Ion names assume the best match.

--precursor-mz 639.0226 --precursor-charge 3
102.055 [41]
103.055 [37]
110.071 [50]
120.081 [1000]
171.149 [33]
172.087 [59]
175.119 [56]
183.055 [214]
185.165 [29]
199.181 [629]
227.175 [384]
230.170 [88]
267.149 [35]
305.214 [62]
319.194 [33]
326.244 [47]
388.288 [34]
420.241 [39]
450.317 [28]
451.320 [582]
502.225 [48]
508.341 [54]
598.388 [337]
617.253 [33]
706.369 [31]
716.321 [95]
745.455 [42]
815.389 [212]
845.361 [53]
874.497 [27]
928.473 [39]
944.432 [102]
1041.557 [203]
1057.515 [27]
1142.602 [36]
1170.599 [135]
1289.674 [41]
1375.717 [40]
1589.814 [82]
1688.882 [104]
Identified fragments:
102.055 → imm(E)
120.081 → imm(F)
199.181 → a2
227.175 → b2
305.214 → tag ion
326.244 → b3
451.320 → y1
502.225 → internal DRET
598.388 → y2
745.455 → y3
874.497 → y4
1041.557 → b9
1142.602 → a10
1170.599 → b10
1375.717 → y8
1589.814 → y10
1688.882 → y11
Match: LLVVDRETDEFFK[TMTpro] (confidence 99%)
Backbone bonds with an ion: 7 of 12
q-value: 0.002
Protein: Na(+)/H(+) exchange regulatory cofactor NHE-RF1 (NHERF1, O14745)
Residues: 228-240

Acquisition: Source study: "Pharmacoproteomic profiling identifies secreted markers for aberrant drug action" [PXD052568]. Source organism: Homo sapiens. Sample conditions: strain: HepaRG. Cleavage enzyme: trypsin.